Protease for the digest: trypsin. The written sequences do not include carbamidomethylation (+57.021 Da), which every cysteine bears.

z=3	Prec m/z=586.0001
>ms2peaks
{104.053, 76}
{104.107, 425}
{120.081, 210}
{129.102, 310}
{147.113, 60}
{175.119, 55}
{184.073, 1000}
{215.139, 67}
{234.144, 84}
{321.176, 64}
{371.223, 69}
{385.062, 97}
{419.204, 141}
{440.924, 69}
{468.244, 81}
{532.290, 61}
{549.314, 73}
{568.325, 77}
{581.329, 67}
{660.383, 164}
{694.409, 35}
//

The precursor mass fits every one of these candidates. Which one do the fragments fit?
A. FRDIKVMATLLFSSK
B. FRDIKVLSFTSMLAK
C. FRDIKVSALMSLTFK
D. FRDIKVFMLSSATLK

A, which is FRDIKVMATLLFSSK.

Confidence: 0.99
Peak assignments: immonium M (104.053), immonium F (120.081), y1-H2O (129.102), y1 (147.113), y2 (234.144), y3 (321.176), b6-H2O^2+ (371.223), b3 (419.204), y4 (468.244), b4 (532.290), y5 (581.329), b5 (660.383), y6 (694.409)